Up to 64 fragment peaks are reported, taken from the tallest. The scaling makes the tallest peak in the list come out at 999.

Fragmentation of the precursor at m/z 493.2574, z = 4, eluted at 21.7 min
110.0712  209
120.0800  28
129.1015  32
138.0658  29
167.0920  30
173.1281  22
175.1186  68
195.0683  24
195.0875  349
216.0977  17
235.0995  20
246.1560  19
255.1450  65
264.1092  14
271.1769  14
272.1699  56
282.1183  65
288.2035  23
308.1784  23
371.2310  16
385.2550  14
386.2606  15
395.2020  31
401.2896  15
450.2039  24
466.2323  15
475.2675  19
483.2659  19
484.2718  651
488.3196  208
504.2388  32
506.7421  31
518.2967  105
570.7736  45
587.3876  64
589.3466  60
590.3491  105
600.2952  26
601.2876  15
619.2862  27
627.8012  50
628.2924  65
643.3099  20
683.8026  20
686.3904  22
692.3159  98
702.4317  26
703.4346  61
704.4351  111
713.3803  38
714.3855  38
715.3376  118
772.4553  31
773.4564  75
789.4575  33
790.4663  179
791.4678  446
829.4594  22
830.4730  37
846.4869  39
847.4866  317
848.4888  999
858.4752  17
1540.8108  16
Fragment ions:
| m/z | ion |
|---|---|
| 175.1186 | y1 |
| 288.2035 | y2 |
| 401.2896 | y3 |
| 488.3196 | y4 |
| 587.3876 | y5 |
| 830.4730 | y7 |
| 450.2039 | b7(2+) |
| 506.7421 | b8(2+) |
| 570.7736 | b9(2+) |
| 627.8012 | b10(2+) |
| 692.3159 | b11(2+) |
| 271.1769 | y2-NH3 |
| 619.2862 | b10-NH3(2+) |
| 683.8026 | b11-NH3(2+) |
| 110.0712 | imm H |
Peptide: C(cam)RGKEHMIQNEVSILR (0.99)
Modified residues: carbamidomethylation on C1 | Chemical formula: C81H140N28O25S2 | Monoisotopic mass: 1968.9986 Da | Precursor error: +1.0 ppm | Matched intensity: 17% | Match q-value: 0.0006 | Protein match: Serine/threonine-protein kinase DCLK1 (DCLK1, O15075) | Protein positions: 426-441 | Species: Homo sapiens | Residues the ladder does not order: C1-M7

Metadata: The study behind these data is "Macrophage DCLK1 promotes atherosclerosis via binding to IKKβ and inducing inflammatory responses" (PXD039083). organism=Homo sapiens. Recorded for this sample: strain: HEK293T; material: cell lysate immunoprecipitate; genotype: Flag-DCLK1 overexpression; extract: co-immunoprecipitation. The protein sample was treated with trypsin for digestion. Spectra were recorded on Q Exactive Plus using HCD fragmentation.